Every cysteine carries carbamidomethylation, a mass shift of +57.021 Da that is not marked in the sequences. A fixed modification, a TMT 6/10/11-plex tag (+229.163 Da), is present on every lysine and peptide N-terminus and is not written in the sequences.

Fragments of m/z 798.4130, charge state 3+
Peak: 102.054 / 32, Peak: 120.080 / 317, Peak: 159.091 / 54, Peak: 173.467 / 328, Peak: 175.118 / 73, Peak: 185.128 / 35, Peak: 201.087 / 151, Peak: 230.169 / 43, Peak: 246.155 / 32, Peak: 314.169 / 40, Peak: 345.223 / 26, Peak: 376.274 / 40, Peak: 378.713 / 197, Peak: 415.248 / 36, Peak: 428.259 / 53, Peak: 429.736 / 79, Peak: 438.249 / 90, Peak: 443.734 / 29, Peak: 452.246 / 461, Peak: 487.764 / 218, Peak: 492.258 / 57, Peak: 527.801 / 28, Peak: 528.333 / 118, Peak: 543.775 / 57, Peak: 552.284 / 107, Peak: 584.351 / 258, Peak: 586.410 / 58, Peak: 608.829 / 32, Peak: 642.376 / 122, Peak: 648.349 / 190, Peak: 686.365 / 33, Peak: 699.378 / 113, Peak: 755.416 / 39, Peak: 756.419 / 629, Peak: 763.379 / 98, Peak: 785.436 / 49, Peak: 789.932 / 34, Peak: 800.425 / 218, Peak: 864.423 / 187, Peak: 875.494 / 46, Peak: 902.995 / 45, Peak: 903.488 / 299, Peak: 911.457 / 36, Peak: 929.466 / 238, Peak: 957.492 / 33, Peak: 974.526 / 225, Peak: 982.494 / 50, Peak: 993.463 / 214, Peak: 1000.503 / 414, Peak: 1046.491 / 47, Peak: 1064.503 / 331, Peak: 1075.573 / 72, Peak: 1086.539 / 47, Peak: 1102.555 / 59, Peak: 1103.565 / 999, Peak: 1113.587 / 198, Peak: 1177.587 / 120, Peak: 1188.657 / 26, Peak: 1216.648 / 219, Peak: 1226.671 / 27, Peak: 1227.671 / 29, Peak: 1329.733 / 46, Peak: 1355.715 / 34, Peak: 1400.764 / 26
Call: QGLNNFAEILAETDGVM[Oxidation]VAR
Est. probability: 0.99
Mods: oxidation on M17; Elemental formula: C100[13C]4H170N27[15N]O34S; Calculated monoisotopic mass: 2392.2260 Da; Error: -3.7 ppm; Intensity explained: 75%; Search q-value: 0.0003; Species: Chaetomium thermophilum; Residues the ladder does not order: Q1-G2, G15-V16
Explained peaks:
175.12  y1+ +R
246.16  y2+ +A
345.22  y3+ +V
492.26  y4+ +M[Oxidation]
648.35  y6+ +GV
763.38  y7+ +D
864.42  y8+ +T
993.46  y9+ +E
1064.50  y10+ +A
1177.59  y11+ +L
415.25  b2+ +QG
528.33  b3+ +L
642.38  b4+ +N
756.42  b5+ +N
903.49  b6+ +F
974.53  b7+ +A
1103.57  b8+ +E
1216.65  b9+ +I
1329.73  b10+ +L
1400.76  b11+ +A
428.26  y4-CH4SO+
584.35  y6-CH4SO+
699.38  y7-CH4SO+
800.43  y8-CH4SO+
929.47  y9-CH4SO+
1000.50  y10-CH4SO+
1046.49  y10-H2O+
1113.59  y11-CH4SO+
1226.67  y12-CH4SO+
1355.72  y13-CH4SO+
957.49  b7-NH3+
1086.54  b8-NH3+
875.49  a6+
1075.57  a8+
1188.66  a9+
185.13  LA internal
201.09  AE internal
314.17  AEI internal
102.05  E immonium
120.08  F immonium
230.17  intact tag
1227.67  y12-CH4SO+ isotope

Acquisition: The sample comes from Thermochaetoides thermophila. The sample: strain: CGMCC 3.17990; material: mycelium; medium: CCM medium; time: 3 days growth; temperature: 30, 50 and 55 °C mixed in one TMT set; fraction: 18. Digestion of the proteins employed trypsin. MS2 spectra: HCD, acquired on Q Exactive Plus.